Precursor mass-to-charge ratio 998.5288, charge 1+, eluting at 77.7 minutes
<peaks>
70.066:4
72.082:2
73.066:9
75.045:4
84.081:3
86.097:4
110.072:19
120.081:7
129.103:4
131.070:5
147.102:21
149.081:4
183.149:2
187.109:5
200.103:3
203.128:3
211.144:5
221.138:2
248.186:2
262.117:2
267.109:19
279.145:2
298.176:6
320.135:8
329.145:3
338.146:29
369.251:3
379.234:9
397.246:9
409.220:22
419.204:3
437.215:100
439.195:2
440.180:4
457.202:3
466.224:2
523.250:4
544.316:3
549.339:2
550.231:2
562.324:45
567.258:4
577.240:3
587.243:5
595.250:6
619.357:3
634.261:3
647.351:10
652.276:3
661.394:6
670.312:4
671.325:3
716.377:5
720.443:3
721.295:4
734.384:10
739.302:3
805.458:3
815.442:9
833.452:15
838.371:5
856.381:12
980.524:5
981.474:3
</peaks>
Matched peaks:
mz,ion
562.324,y5
661.394,y6 +V
267.109,b2 +HE
338.146,b3 +A
437.215,b4 +V
647.351,b6 +PL
734.384,b7 +S
833.452,b8 +V
544.316,y5-H2O
419.204,b4-H2O
716.377,b7-H2O
815.442,b8-H2O
409.220,a4
619.357,a6
805.458,a8
980.524,p-H2O
183.149,internal PL-CO
187.109,internal SV
211.144,internal PL
298.176,internal PLS
397.246,internal VPLS
70.066,imm(P)
72.082,imm(V)
86.097,imm(L/I)
110.072,imm(H)
120.081,imm(F)
Interpretation: HEAVPLSVF
ID confidence: confident
Could also be: none found
Calculated monoisotopic mass: 997.5233 Da
Precursor error: -1.8 ppm
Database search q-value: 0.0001
Source protein: Tubulin polyglutamylase complex subunit 1 (TPGS1, Q6ZTW0)
Location: 173-181
Organism: Homo sapiens
Neutral mass: 997.522 Da

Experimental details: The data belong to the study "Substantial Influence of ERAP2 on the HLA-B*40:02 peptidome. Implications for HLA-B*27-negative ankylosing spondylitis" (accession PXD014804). The sample analysed here came from Homo sapiens. Sample conditions: strain: HMy2.C1R transfected with HLA-B*40:02; material: B lymphoblastoid cells; extract: HLA class I-bound peptides (W6/32 immunoaffinity, acid elution). No protease was used to prepare these peptides. The peptide ions were fragmented by HCD; the mass spectrometer was Q Exactive.